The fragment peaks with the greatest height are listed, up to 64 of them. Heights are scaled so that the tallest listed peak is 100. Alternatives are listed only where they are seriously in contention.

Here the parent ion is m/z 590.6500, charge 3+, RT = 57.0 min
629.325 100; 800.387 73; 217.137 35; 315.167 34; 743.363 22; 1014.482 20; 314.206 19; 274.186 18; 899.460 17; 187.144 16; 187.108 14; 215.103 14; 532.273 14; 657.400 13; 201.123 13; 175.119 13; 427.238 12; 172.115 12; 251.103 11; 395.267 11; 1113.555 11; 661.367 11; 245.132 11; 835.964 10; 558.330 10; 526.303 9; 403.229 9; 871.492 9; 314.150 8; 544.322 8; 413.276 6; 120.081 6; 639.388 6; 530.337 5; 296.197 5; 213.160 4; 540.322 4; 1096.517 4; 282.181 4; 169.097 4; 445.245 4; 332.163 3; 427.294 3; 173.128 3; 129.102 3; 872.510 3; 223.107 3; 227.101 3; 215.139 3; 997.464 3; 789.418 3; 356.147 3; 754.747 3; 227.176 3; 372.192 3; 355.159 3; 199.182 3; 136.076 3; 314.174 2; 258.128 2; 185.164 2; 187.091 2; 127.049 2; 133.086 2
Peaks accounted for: 175.119 is y1 +R | 274.186 is y2 +V | 403.229 is y3 +E | 532.273 is y4 +E | 629.325 is y5 +P | 315.167 is y5++ | 743.363 is y6 +N | 372.192 is y6++ | 800.387 is y7 +G | 899.460 is y8 +V | 1014.482 is y9 +D | 1113.555 is y10 +V | 245.132 is b2 +ML | 332.163 is b3 +S | 445.245 is b4 +L | 558.330 is b5 +L | 657.400 is b6 +V | 871.492 is b8 +VD | 258.128 is y4-NH3++ | 997.464 is y9-NH3 | 1096.517 is y10-NH3 | 314.150 is b3-H2O | 427.238 is b4-H2O | 540.322 is b5-H2O | 639.388 is b6-H2O | 217.137 is a2 | 530.337 is a5 | 173.128 is LS-CO internal | 185.164 is LV-CO internal | 187.108 is VD-CO internal | 199.182 is LL-CO internal | 201.123 is LS internal | 213.160 is LV internal | 215.103 is VD internal | 227.101 is PE internal | 227.176 is LL internal | 296.197 is LSL-H2O internal | 314.206 is LSL internal | 356.147 is PEE internal | 413.276 is SLLV internal | 427.294 is LSLL internal
Candidate sequences:
  MLSLLVVDVGNPEEVR | 90%
PTMs: none; Mass error: -6.3 ppm; Cleavages seen: 14 of 15; Protein's organism: Homo sapiens; Precursor neutral mass: 1768.928 Da; Order taken from the database: M1-L2

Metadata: Species: Homo sapiens. The peptides come from proteins digested with trypsin. Which fragmentation method? HCD.